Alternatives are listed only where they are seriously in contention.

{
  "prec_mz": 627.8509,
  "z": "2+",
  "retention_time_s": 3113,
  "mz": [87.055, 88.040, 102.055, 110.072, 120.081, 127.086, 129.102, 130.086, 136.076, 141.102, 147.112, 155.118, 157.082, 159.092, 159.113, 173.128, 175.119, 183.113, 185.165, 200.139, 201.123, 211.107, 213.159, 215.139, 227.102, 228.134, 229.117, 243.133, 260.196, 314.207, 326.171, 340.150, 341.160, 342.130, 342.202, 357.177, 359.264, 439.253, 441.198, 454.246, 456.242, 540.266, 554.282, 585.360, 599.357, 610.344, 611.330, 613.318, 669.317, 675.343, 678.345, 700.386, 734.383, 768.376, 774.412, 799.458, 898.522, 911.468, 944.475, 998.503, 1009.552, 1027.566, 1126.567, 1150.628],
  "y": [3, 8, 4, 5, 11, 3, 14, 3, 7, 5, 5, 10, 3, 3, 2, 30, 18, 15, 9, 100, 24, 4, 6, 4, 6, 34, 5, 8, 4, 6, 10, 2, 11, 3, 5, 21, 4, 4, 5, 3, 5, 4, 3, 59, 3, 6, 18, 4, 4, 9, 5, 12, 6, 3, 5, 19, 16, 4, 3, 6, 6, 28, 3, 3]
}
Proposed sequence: NIEVVDPEVLK
Match probability: 99%
Monoisotopic mass: 1253.6867 Da; Mass error: +0.4 ppm; Intensity explained: 63%; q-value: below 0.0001; Observed mass: 1253.687 Da
Peak assignments: a1 = 87.055; Imm-D = 88.040; Imm-E = 102.055; y1-H2O = 129.102; y1-NH3 = 130.086; y1 = 147.112; VL-CO internal = 185.165; a2 = 200.139; b2-NH3 = 211.107; VL internal = 213.159; IE-CO internal = 215.139; PE internal = 227.102; b2 = 228.134; EV internal = 229.117; IE internal = 243.133; y2 = 260.196; PEV internal = 326.171; b3-NH3 = 340.150; DPE internal = 342.130; IEV internal = 342.202; b3 = 357.177; y3 = 359.264; PEVL internal = 439.253; VDPE internal = 441.198; b4 = 456.242; y5 = 585.360; y6 = 700.386; y7 = 799.458; y8 = 898.522; y9-H2O = 1009.552; y9 = 1027.566
Probably mixed in: SILVLEVQSHVGENTVR/3 at m/z 627.35, with y1 = 175.119; b2 = 201.123; b3 = 314.207; y6 = 675.343; y7 = 774.412; y8 = 911.468; y9 = 998.503

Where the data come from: Origin (species): Maribacter sp. MAR_2009_72. Sample conditions: strain: MAR_2009_72 (DSM 29384); material: cells; medium: HaHa_100V with 0.3 g/L casamino acids; treatment: galactose; dose: 2 g/L; time: harvest at OD600 0.25. The enzyme used for digestion was trypsin. Instrument used: Q Exactive HF. Fragmentation used: HCD.